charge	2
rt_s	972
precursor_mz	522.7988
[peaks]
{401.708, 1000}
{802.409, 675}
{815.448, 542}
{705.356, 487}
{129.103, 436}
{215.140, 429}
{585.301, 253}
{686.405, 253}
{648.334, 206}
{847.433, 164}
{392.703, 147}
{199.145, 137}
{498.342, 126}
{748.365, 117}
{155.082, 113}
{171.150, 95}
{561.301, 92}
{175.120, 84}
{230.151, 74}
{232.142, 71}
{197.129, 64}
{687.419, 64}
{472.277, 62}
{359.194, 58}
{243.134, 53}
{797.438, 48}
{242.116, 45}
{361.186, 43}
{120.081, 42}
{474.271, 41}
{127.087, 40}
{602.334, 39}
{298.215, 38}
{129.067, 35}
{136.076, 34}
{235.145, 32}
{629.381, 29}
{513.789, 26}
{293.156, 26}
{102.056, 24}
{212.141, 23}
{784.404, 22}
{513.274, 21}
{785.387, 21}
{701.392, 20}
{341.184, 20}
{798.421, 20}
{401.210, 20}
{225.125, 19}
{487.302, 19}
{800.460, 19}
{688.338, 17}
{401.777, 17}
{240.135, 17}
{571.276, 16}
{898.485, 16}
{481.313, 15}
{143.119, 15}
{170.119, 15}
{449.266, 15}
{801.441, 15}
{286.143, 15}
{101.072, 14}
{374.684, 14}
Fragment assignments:
175.120 → y1
498.342 → y4
629.381 → y5
686.405 → y6
815.448 → y7
472.277 → y8^2+
230.151 → b2
359.194 → b3
481.313 → y4-17
797.438 → y7-18
798.421 → y7-17
212.141 → b2-18
341.184 → b3-18
513.789 → p-18^2+
102.056 → E immonium
Possible identities:
1) TKEGMPLLR, 0.99
PTMs: none
Chemical formula: C45H81N13O13S
Theoretical neutral mass: 1043.5798 Da
Precursor error: +3.2 ppm
Explained intensity: 21%
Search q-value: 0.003
Measured neutral mass: 1043.583 Da
Cleavage: one end was not made by the enzyme

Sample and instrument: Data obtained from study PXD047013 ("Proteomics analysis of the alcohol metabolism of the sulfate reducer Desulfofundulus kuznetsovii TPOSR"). Organism(s): Desulfofundulus sp. TPOSR. Digestion: trypsin. Run on Orbitrap Exploris 480, fragmented with HCD.